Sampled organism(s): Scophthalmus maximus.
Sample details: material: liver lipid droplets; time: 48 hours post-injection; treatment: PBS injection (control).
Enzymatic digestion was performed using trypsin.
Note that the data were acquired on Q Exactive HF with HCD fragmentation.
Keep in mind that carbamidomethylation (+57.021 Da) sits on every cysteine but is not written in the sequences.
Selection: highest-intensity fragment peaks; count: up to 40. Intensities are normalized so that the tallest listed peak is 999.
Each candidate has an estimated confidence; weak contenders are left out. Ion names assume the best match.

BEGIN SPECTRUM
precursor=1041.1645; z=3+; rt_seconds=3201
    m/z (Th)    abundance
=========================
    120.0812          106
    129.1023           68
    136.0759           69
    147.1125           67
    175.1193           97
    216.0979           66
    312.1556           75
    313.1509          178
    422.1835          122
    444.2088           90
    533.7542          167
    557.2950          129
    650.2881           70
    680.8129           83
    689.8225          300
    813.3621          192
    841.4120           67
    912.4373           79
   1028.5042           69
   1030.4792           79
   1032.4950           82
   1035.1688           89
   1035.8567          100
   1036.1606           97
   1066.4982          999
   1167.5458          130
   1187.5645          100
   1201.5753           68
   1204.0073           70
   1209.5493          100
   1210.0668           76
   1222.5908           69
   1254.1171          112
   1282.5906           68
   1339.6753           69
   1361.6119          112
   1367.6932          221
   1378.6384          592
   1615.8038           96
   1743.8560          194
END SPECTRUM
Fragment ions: 175.1193 (y1) | 422.1835 (y3) | 650.2881 (y5) | 813.3621 (y6) | 912.4373 (y7) | 1066.4982 (y9) | 533.7542 (y9 2+) | 1167.5458 (y10) | 1378.6384 (y12) | 689.8225 (y12 2+) | 1209.5493 (y22 2+) | 444.2088 (b4) | 557.2950 (b5) | 1367.6932 (b13) | 1615.8038 (b15) | 1743.8560 (b16) | 1028.5042 (b19 2+) | 1361.6119 (y12-NH3) | 680.8129 (y12-H2O 2+) | 312.1556 (b3-H2O) | 1035.1688 (parent-H2O 3+) | 216.0979 (internal NT) | 313.1509 (internal PNT) | 120.0812 (imm(F)) | 136.0759 (imm(Y))
Leading candidate: DTINLFPHTTAGVTM[+15.9949]QPNTPGVYEVSCR
Confidence in the match: probable
PTMs: oxidation on M15
Molecular formula: C134H209N37O45S2
Monoisotopic mass: 3120.4645 Da
Cleavages seen: 13 of 27
Observed mass: 3120.472 Da